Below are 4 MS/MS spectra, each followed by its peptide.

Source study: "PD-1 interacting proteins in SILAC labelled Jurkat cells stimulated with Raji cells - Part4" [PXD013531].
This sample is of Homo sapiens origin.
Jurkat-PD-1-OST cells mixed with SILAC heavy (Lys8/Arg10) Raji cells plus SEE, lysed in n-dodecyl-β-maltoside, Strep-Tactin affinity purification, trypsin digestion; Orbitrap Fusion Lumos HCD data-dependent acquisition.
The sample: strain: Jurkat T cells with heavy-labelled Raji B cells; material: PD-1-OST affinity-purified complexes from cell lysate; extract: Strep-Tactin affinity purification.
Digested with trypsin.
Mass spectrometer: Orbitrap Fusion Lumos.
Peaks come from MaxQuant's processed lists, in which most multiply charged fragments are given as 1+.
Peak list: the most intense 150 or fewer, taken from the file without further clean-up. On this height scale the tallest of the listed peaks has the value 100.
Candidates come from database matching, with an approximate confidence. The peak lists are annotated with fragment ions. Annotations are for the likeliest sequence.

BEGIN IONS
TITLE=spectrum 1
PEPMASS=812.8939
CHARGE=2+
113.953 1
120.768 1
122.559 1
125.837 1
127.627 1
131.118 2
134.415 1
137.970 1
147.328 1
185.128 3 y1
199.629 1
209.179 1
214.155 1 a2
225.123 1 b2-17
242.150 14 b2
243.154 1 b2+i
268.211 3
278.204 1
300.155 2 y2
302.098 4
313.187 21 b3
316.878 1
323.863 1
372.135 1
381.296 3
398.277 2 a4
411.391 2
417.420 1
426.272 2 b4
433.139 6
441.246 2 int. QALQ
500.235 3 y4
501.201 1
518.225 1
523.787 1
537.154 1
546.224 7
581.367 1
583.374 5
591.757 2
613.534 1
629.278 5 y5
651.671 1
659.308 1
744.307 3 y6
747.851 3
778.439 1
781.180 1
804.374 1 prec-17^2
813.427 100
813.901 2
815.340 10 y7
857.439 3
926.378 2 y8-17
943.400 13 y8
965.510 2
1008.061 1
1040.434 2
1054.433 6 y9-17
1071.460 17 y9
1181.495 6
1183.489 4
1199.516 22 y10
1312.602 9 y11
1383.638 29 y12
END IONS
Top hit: IQALQQQADEAEDR[+10.0083] - 99%
PTMs: a heavy SILAC label on R14 | Error: +0.3 ppm

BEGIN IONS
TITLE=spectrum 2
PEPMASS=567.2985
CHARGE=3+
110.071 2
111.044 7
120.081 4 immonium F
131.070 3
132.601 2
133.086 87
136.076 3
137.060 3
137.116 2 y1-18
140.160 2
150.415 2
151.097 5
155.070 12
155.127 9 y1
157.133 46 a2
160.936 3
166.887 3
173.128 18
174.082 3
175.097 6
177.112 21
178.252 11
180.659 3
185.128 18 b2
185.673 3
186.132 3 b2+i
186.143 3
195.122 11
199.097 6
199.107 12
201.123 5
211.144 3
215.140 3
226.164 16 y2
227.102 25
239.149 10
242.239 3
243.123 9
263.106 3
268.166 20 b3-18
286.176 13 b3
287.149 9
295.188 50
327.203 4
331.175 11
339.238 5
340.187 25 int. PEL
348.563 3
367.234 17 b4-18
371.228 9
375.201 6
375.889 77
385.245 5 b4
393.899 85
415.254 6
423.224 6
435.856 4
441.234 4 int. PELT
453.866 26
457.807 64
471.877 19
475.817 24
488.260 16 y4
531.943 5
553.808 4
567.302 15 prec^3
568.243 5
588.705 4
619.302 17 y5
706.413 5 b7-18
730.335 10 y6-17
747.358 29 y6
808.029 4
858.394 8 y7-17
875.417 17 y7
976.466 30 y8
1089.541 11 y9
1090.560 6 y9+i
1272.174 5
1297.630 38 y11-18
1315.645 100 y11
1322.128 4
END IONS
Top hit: ALTVPELTQQMFDAK[+8.0142] - 99%
PTMs: a heavy SILAC label on K15 | Error: -0.3 ppm

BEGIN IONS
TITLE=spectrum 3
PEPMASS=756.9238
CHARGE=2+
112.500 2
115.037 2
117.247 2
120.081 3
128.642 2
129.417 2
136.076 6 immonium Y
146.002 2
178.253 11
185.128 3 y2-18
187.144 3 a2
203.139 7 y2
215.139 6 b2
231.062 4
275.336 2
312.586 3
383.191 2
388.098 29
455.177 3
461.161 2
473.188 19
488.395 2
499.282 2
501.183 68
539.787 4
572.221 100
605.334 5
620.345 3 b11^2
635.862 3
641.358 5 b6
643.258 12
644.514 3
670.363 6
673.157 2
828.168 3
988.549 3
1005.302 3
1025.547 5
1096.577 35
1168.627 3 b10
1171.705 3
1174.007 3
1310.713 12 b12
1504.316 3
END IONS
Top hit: LTPTEVK[+8.0142]DYLAAIA - 90%
PTMs: a heavy SILAC label on K7 | Error: +0.3 ppm

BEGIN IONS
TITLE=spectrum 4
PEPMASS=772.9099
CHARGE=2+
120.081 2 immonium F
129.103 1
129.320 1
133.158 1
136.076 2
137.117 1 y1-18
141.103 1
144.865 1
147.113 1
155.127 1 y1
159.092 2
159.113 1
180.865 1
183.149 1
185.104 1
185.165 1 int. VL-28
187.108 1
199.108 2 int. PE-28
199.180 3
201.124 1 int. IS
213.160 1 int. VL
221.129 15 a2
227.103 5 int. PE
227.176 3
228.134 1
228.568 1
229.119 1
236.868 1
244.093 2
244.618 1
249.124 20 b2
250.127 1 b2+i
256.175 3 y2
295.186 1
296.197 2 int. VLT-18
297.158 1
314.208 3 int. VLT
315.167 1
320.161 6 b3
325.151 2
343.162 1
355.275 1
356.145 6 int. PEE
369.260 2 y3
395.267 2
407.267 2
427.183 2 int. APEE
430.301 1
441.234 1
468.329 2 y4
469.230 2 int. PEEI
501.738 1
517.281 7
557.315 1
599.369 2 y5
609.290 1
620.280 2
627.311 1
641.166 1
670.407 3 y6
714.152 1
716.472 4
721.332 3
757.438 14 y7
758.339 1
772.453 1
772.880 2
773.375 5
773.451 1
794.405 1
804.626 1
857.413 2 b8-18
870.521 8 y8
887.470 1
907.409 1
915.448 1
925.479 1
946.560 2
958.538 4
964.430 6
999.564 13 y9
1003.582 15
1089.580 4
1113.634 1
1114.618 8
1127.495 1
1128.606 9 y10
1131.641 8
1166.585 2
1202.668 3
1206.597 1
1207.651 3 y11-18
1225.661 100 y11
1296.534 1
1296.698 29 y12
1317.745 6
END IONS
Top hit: TFAPEEISAMVLTK[+8.0142] - 99%
PTMs: a heavy SILAC label on K14 | Error: +0.3 ppm